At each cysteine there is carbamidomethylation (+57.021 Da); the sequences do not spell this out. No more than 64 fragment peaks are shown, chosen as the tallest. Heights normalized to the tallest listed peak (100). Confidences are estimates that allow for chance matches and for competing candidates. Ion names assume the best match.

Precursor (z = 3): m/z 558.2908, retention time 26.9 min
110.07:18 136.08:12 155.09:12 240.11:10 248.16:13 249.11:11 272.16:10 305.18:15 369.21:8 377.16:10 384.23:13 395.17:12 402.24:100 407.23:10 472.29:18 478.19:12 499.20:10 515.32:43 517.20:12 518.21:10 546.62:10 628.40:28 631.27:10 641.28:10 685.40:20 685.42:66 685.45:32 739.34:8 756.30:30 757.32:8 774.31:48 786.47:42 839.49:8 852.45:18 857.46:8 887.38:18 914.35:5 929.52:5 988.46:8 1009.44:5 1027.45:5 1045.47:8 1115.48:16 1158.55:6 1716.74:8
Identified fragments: 248.16 [y2+ +TK] | 305.18 [y3+ +G] | 402.24 [y4+ +P] | 515.32 [y5+ +L] | 628.40 [y6+ +L] | 685.42 [y7+ +G] | 786.47 [y8+ +T] | 395.17 [b3+ +EQH] | 774.31 [b6+ +TYD] | 887.38 [b7+ +I] | 1045.47 [b9+ +TG] | 1158.55 [b10+ +L] | 377.16 [b3-H2O+] | 641.28 [b5-H2O+] | 756.30 [b6-H2O+] | 1027.45 [b9-H2O+] | 272.16 [int(ITG)] | 369.21 [int(LPGT)] | 517.20 [int(HTYD)] | 110.07 [immonium H] | 136.08 [immonium Y]
Candidate sequences:
  EQHTYDITGLLPGTK (99%)
PTMs: none; Calculated monoisotopic mass: 1671.8468 Da; Precursor error: +2.3 ppm; Matched intensity: 65%; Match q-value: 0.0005; Protein match: Tenascin-N (Tnn, Q80Z71); Taxon: Mus musculus; Precursor neutral mass: 1671.851 Da

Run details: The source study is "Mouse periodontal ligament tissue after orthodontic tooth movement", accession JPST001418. The material is from Mus musculus. Experimental condition: strain: C57BL/6J; material: periodontal ligament, distal side (tension); treatment: none (contralateral control molar); time: 14 days. The protease here was trypsin. Spectra from TripleTOF 5600.